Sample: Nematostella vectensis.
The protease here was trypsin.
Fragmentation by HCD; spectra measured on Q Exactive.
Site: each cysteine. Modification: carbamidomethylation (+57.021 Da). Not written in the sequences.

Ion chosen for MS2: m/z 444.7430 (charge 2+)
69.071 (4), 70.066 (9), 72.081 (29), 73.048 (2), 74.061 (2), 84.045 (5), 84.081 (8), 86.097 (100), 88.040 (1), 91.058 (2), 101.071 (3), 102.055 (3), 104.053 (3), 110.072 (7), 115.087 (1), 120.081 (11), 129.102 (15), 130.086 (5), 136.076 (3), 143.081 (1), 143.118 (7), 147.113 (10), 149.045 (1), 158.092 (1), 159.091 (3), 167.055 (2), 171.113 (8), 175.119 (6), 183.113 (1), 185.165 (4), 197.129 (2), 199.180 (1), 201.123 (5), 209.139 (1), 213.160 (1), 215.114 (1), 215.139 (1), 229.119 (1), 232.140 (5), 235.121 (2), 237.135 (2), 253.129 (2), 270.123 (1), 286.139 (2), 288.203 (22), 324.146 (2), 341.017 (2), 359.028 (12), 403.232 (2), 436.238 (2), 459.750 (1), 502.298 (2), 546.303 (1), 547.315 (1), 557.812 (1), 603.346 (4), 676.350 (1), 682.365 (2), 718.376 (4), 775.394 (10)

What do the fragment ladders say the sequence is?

The 2+ precursor ion, m/z 444.7430, has neutral mass 887.471 Da.

For the y series, read from the C-terminus and start from water plus a proton (19.018):
y1 175.119: +156.101 = R
y2 288.203: +113.084 = L/I
y3 403.232: +115.029 = D
y4 502.298: +99.066 = V
y5 603.346: +101.048 = T
y6 718.376: +115.030 = D
y7 775.394: +57.018 = G
Going from the last y ion to the whole peptide (MH+): 113.08 = L/I

b series | from N-terminus | start H+ (1.007):
b2 171.113: +170.106 = a mass that would fit A + V, or G + L/I
b3 286.139: +115.026 = D

The matching peptide is IGDTVDIR; 887.471 Da is its calculated mass. Telling L from I takes more than these masses.

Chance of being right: 0.99
Peak identities: [(72.081, "Imm-V"), (74.061, "Imm-T"), (86.097, "Imm-L/I"), (88.040, "Imm-D"), (143.118, "a2"), (158.092, "y1-17"), (171.113, "b2"), (175.119, "y1"), (183.113, "TV-18 internal"), (201.123, "TV internal"), (229.119, "DI internal"), (286.139, "b3"), (288.203, "y2"), (403.232, "y3"), (502.298, "y4"), (603.346, "y5"), (718.376, "y6"), (775.394, "y7")]